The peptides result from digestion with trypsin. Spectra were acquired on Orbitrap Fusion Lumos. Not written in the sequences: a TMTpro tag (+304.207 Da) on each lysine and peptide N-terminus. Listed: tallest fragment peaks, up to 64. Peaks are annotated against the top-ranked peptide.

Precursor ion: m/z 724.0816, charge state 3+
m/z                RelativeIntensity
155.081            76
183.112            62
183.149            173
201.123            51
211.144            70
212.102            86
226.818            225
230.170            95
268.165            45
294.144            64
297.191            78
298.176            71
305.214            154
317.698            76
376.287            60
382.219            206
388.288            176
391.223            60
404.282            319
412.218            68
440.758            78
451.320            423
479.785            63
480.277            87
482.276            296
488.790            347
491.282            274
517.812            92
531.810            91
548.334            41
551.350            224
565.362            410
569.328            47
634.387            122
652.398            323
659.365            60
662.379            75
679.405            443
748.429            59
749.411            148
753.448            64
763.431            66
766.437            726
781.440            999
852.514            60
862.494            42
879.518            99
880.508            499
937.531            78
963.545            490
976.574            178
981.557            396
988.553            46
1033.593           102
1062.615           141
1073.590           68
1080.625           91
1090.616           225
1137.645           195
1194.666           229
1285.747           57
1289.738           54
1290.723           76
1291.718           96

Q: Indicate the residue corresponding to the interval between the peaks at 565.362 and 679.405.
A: The gap amounts to 114.043; the matching residue is asparagine (N) at residue mass 114.043.

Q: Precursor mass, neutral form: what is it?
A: 2169.223 Da, calculated as (m/z − 1.00728) × 3.

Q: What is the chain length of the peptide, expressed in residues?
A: It has 15 residues.

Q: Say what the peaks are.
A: [(451.32, "y1 +K"), (565.36, "y2 +N"), (679.41, "y3 +N"), (766.44, "y4 +S"), (879.52, "y5 +L"), (976.57, "y6 +P"), (488.79, "y6^2"), (1033.59, "y7 +G"), (1090.62, "y8 +G"), (1290.72, "y10 +TV"), (404.28, "b1 +V"), (551.35, "b2 +F"), (652.40, "b3 +T"), (781.44, "b4 +E"), (880.51, "b5 +V"), (981.56, "b6 +T"), (1080.63, "b7 +V"), (1137.65, "b8 +G"), (1194.67, "b9 +G"), (1291.72, "b10 +P"), (548.33, "y2-NH3"), (662.38, "y3-NH3"), (748.43, "y4-H2O"), (749.41, "y4-NH3"), (479.79, "y6-H2O^2"), (480.28, "y6-NH3^2"), (1073.59, "y8-NH3"), (634.39, "b3-H2O"), (763.43, "b4-H2O"), (862.49, "b5-H2O"), (963.55, "b6-H2O"), (1062.62, "b7-H2O"), (376.29, "a1"), (753.45, "a4"), (852.51, "a5"), (155.08, "internal GP"), (183.11, "internal VT-H2O"), (183.15, "internal PL-CO"), (201.12, "internal VT"), (211.14, "internal PL"), (212.10, "internal GGP"), (268.17, "internal GPL"), (298.18, "internal PLS"), (412.22, "internal PLSN"), (305.21, "cleaved tag")]

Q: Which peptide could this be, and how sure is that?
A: VFTEVTVGGPLSNNK
Reliability: 99%

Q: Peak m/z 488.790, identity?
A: Ion y6^2 is the peak at m/z 488.790: the last 6 residues (PLSNNK), charge 2+.

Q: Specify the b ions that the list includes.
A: b1, b2, b3, b4, b5, b6, b7, b8, b9 and b10.